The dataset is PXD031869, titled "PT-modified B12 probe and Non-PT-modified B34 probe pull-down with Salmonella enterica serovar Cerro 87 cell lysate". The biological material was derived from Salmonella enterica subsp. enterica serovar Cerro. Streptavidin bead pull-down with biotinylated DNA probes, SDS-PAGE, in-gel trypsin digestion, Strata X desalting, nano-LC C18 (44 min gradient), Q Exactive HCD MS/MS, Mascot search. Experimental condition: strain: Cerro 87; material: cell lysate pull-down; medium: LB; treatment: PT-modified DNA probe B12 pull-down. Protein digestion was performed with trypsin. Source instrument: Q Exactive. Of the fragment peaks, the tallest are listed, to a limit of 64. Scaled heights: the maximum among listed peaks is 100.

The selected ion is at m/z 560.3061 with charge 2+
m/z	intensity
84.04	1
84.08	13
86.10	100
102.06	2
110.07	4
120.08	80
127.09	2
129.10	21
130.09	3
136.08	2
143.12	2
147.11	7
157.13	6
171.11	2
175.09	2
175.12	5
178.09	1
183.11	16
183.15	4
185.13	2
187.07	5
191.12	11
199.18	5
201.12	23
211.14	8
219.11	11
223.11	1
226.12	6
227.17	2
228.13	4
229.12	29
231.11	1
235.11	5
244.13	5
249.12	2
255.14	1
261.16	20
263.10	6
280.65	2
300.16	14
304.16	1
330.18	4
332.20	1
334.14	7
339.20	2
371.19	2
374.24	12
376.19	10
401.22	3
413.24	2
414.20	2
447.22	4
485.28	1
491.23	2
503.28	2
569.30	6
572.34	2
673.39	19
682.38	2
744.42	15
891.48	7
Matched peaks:
ion	m/z
y1 +K	147.11
y2 +N	261.16
y3 +I	374.24
y6 +LAD	673.39
b2 +DA	187.07
b3 +L	300.16
b4 +F	447.22
y1-18	129.10
y1-17	130.09
y2-17	244.13
int(AL-28)	157.13
int(AL)	185.13
int(DI-28)	201.12
int(IN)	228.13
int(DI)	229.12
int(ALF)	332.20
int(LADI)	413.24
int(ADIN)	414.20
Imm-K-17	84.08
Imm-L/I	86.10
Imm-F	120.08
Possible peptides: {"DALFLADINK": "confident"}
Modified residues: none
Calculated mass: 1118.5972 Da
Intensity explained: 69%
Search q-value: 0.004
Measured neutral mass: 1118.598 Da